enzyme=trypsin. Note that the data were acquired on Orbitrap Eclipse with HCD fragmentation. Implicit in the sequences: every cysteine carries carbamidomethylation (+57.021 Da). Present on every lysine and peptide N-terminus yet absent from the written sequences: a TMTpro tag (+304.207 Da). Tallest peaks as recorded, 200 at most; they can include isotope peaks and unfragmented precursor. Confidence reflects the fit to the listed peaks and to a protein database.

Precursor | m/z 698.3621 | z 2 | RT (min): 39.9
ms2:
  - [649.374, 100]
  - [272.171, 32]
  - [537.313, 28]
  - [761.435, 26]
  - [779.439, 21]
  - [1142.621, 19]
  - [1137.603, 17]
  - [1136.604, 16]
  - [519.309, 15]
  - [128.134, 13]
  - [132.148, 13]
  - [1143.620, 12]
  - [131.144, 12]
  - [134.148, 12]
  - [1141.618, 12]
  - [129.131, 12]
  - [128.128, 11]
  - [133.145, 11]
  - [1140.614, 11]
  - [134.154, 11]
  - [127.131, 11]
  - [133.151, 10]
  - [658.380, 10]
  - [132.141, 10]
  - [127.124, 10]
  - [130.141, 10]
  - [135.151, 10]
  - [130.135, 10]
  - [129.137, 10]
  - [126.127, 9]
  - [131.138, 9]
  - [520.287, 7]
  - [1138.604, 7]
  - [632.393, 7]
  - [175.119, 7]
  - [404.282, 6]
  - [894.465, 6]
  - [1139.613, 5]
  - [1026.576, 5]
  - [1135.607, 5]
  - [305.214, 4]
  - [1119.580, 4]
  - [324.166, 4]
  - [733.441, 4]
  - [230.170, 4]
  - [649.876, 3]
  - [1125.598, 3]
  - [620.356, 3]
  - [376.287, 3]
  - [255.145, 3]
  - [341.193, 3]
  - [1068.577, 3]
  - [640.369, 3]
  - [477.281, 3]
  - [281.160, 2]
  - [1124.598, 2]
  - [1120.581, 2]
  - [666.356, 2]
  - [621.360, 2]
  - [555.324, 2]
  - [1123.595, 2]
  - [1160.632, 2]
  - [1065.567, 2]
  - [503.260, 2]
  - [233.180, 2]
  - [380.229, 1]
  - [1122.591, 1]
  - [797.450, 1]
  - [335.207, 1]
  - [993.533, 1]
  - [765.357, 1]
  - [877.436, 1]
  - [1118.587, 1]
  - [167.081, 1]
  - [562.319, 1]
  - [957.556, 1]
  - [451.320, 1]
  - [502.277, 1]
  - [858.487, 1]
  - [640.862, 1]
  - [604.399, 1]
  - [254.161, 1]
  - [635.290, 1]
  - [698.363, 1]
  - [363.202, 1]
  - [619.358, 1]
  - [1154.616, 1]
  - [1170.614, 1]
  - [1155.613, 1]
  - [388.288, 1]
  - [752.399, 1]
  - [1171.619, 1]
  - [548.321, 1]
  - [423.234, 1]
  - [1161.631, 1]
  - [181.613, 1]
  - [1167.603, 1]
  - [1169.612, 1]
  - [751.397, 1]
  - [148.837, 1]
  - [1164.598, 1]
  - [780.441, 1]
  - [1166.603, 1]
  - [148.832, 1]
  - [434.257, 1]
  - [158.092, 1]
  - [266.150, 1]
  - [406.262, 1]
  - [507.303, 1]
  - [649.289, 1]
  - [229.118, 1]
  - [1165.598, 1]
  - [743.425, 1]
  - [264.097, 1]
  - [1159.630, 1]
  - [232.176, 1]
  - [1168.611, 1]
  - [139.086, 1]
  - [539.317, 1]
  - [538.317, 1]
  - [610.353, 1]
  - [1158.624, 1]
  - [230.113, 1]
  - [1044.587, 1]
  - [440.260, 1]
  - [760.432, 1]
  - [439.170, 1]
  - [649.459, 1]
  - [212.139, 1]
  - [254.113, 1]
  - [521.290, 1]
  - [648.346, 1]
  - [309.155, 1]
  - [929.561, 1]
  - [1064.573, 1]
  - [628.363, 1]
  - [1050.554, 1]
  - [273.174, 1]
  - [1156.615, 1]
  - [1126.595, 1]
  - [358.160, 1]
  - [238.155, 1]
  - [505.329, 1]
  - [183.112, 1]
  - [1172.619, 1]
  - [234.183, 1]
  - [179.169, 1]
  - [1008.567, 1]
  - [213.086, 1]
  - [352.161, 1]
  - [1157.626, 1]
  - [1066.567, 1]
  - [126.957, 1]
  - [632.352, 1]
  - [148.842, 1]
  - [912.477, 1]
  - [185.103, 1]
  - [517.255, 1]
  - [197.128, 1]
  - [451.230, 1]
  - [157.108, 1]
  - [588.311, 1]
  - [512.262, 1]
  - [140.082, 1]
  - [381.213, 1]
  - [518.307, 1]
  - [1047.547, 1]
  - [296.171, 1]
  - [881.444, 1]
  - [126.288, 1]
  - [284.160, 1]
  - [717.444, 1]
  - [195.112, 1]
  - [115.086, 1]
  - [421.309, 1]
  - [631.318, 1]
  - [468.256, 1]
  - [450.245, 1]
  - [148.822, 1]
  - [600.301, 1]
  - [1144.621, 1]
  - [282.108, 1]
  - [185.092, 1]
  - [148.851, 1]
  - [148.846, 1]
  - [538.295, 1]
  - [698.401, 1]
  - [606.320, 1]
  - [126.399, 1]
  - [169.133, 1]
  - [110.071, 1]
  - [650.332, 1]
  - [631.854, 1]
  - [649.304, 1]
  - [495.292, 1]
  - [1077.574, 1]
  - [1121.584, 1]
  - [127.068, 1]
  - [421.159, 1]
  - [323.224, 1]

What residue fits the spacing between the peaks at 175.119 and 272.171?
Observed difference: 97.052. Matching residue: proline (P). Residue mass: 97.053.

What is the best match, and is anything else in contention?
VDLEPVS(ph)PR, probability 0.99

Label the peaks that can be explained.
  126.127 reporter
  127.124 reporter
  127.131 reporter
  128.128 reporter
  128.134 reporter
  129.131 reporter
  129.137 reporter
  130.135 reporter
  130.141 reporter
  131.138 reporter
  131.144 reporter
  132.141 reporter
  132.148 reporter
  133.145 reporter
  133.151 reporter
  134.148 reporter
  134.154 reporter
  135.151 reporter
  157.108 y_1-H2O
  158.092 y_1-NH3
  169.133 int. PV-CO
  175.119 y_1
  197.128 int. PV
  229.118 int. DL
  254.161 y_2-H2O
  255.145 y_2-NH3
  272.171 y_2
  273.174 y_2 M+1
  305.214 whole tag
  341.193 y_3-H3PO4
  358.160 int. DLE
  376.287 a_1
  404.282 b_1
  421.159 y_3-H2O
  439.170 y_3
  440.260 y_4-H3PO4
  519.309 b_2
  537.313 y_5-H3PO4
  538.317 y_5-H3PO4 M+1
  604.399 a_3
  632.393 b_3
  635.290 y_5
  649.374 p-H3PO4(2+)
  649.876 p-H3PO4(2+) M+1
  666.356 y_6-H3PO4
  698.363 p(2+)
  733.441 a_4
  743.425 b_4-H2O
  761.435 b_4
  779.439 y_7-H3PO4
  780.441 y_7-H3PO4 M+1
  858.487 b_5
  894.465 y_8-H3PO4
  929.561 a_6
  957.556 b_6
  1026.576 b_7-H3PO4